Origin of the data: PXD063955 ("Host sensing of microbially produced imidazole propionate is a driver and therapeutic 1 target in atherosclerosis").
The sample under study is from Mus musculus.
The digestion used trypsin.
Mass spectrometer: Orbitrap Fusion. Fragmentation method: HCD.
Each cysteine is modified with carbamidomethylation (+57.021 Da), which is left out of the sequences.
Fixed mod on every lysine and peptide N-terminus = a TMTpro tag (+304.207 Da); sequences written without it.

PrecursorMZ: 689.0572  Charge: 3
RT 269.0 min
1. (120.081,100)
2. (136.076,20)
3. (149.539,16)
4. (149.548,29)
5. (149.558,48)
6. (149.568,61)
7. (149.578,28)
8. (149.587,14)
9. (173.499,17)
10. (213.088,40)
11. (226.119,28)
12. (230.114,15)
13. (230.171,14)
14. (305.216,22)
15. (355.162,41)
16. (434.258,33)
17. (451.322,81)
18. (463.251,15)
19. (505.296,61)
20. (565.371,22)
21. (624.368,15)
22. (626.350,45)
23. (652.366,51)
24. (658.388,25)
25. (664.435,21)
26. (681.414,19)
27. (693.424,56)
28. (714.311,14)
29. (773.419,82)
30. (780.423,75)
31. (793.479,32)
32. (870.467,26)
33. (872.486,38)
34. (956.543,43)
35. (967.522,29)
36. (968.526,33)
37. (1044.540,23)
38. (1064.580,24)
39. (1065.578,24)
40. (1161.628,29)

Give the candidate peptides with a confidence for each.
FLVEYIAPM(ox)TEK, 99%

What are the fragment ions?
ion	m/z
immonium F	120.081
y1	451.322
b5	956.543
b4	793.479
b2	565.371
whole tag	305.216
b3	664.435
immonium Y	136.076
y3	681.414
y5^2+	463.251

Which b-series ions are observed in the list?
b2, b3, b4 and b5.